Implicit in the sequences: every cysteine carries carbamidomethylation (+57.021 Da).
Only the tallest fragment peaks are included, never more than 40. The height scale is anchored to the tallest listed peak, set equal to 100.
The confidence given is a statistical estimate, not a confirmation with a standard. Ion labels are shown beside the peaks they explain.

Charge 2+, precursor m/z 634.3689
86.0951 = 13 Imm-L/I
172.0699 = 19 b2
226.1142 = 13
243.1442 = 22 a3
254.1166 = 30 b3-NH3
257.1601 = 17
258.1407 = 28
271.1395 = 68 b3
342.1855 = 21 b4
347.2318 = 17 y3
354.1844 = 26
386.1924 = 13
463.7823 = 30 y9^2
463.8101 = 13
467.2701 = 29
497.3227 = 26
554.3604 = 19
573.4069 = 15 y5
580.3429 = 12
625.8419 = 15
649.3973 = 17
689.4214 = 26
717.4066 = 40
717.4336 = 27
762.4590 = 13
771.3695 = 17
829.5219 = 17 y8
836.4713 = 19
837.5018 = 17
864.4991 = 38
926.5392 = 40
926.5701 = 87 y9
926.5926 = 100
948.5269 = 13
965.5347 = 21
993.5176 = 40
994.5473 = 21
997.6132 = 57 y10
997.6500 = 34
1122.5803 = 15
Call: NGVAPGAQILSIK
Probability correct: 0.90
Molecular formula: C56H98N16O17
Precursor mass error: -5.0 ppm
Explained intensity: 36%
Bonds covered: 6 of 12
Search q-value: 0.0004
Source protein: Tripeptidyl-peptidase 2 (TPP2, P29144)
Measured neutral mass: 1266.723 Da
Order taken from the database: N1-G2, G6-Q8, S11-K13

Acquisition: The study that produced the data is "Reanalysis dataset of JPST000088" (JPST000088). Sample origin: Homo sapiens. Raw data were re-searched with three search engines and a combined score under target-decoy FDR control. Runs are repeated analyses of the same fibroblast line, with no experimental groups. Proteolysis was carried out with trypsin. Data acquired on TripleTOF 5600.